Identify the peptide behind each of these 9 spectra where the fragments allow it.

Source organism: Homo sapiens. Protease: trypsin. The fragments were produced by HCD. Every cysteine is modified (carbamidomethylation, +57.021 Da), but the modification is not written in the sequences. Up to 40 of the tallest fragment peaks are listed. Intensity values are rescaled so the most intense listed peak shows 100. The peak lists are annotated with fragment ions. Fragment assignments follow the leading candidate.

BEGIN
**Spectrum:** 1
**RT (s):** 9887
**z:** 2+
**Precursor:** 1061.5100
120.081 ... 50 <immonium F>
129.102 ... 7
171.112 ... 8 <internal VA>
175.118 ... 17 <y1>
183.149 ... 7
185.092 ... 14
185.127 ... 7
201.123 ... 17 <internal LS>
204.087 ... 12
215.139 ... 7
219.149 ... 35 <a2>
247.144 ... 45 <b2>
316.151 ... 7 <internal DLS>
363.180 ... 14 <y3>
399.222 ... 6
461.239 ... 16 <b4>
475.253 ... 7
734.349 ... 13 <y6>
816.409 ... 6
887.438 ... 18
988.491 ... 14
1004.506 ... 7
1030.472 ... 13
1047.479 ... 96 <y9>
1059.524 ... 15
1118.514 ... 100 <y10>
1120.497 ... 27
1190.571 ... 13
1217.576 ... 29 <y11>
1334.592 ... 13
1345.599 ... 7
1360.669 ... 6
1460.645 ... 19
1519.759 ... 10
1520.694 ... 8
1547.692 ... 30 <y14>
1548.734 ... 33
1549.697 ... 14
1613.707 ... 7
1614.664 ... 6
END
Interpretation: FVVDLSDQVAPTDIEEGMR at M+1
Estimated confidence: fairly high, 90%
Competing matches: none in contention
Intensity explained: 61% | Species: Homo sapiens

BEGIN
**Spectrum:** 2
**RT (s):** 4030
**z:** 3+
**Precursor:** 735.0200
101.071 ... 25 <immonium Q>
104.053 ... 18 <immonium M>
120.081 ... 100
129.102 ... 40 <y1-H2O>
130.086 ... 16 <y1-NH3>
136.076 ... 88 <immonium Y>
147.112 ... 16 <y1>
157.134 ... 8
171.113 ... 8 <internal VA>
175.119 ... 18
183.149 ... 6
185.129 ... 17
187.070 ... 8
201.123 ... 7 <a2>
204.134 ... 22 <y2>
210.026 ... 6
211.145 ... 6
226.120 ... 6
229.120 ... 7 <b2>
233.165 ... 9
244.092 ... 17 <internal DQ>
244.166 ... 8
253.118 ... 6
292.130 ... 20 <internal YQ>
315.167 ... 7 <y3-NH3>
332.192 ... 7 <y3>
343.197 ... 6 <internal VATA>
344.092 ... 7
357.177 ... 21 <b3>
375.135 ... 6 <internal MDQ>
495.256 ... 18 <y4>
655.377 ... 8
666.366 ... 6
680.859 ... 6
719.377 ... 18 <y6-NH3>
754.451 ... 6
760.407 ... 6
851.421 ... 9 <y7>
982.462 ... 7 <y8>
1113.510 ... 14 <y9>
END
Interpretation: LDQVATAVYQ(deam)MMDQLYQGK
Estimated confidence: medium, 75%
Competing matches: LDQVATAVYQMMDQLYQGK at M+1 - very low, 20%
The extra dalton could be deamidation or an isotope peak.
Species: Homo sapiens

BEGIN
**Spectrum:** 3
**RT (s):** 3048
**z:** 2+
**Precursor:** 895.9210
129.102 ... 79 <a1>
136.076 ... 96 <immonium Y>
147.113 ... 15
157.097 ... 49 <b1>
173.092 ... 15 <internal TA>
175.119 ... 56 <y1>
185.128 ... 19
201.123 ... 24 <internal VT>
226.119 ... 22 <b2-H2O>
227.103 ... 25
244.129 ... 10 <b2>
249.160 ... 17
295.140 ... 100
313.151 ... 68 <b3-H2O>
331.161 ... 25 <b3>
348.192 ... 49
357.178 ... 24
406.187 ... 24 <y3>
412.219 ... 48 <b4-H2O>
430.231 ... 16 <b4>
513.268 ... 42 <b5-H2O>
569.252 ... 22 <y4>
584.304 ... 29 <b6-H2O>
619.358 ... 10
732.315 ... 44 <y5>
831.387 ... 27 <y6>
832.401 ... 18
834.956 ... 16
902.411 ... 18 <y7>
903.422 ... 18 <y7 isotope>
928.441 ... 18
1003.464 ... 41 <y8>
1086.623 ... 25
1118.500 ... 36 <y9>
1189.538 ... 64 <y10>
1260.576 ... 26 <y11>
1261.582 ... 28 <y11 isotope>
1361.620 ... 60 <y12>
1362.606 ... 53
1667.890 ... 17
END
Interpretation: (carb)-LSSVTAADTAVYYCAR
Estimated confidence: high, 99%
Competing matches: none in contention
Intensity explained: 71%

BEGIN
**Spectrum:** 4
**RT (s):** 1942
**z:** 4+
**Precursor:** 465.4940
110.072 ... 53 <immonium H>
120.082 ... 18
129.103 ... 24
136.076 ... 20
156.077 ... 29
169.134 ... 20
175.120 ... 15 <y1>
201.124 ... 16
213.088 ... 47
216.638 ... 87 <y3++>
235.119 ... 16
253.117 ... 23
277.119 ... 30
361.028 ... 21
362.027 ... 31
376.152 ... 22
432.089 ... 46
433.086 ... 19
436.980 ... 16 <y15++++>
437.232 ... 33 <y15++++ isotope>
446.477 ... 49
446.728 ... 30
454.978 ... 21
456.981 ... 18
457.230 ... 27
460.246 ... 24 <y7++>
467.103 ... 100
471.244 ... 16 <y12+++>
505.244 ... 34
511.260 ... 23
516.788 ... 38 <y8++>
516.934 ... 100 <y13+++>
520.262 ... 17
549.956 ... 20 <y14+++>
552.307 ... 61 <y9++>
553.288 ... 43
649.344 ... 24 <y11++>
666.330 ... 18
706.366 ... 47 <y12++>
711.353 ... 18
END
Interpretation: NPVHNGHALLMQDTRR
Estimated confidence: high, 99%
Competing matches: none in contention
Intensity explained: 41% | Species: Homo sapiens

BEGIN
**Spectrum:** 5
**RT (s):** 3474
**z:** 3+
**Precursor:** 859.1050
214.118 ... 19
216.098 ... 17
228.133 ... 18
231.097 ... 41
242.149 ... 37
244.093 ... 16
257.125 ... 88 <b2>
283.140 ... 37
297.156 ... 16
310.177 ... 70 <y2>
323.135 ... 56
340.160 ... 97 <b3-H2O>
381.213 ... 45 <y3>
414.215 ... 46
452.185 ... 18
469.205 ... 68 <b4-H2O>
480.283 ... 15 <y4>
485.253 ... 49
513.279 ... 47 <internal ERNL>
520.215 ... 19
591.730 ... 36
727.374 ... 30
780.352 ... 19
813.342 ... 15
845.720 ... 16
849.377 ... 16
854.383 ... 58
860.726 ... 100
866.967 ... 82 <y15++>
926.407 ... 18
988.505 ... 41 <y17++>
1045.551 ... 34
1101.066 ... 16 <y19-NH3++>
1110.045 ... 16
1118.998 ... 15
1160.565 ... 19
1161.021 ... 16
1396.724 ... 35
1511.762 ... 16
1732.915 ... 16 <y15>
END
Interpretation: (carb)-NVTELNEPLSNEERNLLSVAYK
Estimated confidence: fairly high, 90%
Competing matches: none in contention
Intensity explained: 41% | Species: Homo sapiens

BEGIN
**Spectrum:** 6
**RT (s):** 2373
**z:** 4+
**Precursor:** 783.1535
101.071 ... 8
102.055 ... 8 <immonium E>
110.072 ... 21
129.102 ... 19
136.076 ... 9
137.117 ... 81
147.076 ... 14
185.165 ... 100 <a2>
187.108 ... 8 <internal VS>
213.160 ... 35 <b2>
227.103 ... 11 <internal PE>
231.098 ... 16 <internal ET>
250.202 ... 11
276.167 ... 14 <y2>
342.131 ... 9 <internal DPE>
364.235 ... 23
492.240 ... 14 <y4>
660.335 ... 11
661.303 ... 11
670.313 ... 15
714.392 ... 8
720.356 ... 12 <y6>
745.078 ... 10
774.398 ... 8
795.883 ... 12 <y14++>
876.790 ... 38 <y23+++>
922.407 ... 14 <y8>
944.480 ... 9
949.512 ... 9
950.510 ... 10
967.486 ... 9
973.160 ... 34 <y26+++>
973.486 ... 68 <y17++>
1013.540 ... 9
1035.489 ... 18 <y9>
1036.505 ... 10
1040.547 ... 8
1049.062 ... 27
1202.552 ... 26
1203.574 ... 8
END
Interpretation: LVSSDPEINTKKINPENSKLSDLDSETR
Estimated confidence: fairly high, 90%
Competing matches: none in contention
Intensity explained: 52% | Species: Homo sapiens

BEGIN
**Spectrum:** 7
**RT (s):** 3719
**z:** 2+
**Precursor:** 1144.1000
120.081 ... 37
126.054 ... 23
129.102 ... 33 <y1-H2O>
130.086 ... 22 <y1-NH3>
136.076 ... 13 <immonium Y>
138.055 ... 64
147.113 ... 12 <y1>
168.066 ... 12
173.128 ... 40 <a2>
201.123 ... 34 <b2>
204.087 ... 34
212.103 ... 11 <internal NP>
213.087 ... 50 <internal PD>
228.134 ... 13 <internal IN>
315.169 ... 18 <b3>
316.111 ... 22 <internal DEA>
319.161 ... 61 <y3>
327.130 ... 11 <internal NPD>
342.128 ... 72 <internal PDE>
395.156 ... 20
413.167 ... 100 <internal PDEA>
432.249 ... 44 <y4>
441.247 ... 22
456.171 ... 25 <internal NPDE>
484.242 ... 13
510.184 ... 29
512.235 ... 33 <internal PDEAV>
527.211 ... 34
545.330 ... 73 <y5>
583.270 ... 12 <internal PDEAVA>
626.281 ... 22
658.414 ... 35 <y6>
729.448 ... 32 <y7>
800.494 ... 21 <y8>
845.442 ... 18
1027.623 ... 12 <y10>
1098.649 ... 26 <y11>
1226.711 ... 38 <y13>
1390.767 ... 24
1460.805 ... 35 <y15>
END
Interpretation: SINPDEAVAYGAAVQAAILIGDK at M+1
Estimated confidence: fairly high, 85%
Competing matches: none in contention
Intensity explained: 72% | Species: Homo sapiens

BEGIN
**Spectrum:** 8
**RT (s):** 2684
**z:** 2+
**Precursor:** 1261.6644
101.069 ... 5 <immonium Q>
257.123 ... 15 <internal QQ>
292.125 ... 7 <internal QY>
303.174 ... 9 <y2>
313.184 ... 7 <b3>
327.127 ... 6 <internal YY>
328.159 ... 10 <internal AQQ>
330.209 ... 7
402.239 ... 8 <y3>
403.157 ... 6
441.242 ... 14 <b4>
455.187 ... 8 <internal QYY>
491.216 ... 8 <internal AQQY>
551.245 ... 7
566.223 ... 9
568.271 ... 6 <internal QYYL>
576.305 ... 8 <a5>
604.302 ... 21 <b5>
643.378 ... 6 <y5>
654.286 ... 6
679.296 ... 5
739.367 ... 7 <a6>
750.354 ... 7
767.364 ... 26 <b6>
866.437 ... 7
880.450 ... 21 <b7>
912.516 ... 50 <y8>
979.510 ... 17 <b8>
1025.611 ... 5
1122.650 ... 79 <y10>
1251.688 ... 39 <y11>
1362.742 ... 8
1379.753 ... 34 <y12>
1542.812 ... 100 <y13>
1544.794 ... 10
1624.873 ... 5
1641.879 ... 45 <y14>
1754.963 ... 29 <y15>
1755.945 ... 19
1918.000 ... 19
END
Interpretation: LAQQYYLVYQEPIPTAQLVQR at M+1
Estimated confidence: fairly high, 90%
Competing matches: none in contention
Intensity explained: 83% | Species: Homo sapiens

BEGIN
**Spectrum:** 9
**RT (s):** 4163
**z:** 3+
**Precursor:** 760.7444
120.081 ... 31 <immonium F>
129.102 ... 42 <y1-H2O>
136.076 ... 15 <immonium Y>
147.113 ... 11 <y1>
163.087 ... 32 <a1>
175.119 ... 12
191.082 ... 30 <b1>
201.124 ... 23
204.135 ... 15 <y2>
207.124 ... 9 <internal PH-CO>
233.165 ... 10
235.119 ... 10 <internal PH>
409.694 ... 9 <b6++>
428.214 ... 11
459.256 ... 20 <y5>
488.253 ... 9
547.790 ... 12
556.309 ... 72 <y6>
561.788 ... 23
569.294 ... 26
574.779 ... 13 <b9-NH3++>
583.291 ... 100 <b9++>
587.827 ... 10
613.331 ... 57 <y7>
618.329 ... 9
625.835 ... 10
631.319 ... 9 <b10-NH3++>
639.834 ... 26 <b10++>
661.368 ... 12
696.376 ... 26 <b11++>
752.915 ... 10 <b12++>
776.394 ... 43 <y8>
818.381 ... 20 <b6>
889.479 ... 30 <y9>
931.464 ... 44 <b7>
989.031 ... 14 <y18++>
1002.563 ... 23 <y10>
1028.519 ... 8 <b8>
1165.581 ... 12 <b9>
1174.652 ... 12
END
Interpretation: (carb)-FINEDRLPHLLLYGPPGTGK
Estimated confidence: high, 99%
Competing matches: none in contention
Intensity explained: 80% | Species: Homo sapiens